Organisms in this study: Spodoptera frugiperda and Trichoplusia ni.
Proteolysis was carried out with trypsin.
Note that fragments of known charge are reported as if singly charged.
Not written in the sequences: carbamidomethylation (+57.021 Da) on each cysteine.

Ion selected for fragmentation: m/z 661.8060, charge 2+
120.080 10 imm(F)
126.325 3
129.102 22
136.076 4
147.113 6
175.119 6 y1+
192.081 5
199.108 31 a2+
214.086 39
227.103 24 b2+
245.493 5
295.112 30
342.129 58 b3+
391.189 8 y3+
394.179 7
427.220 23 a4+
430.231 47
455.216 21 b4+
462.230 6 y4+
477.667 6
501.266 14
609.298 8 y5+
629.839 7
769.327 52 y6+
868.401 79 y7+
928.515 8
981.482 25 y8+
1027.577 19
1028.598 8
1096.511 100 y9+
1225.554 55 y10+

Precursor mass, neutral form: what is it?
(m/z − 1.00728) × 2 = 1321.597 Da.

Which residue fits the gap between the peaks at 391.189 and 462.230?
With a residue mass of 71.037, alanine (A) matches the gap of 71.041.

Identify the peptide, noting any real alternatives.
1. PEDIVCFASER (99%)

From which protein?
Glutathione peroxidase (SFRICE_008871, A0A2H1X308, Spodoptera frugiperda), residues 141 to 151 (other genes whose proteins hold it: 2).

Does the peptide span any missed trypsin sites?
No missed cleavages.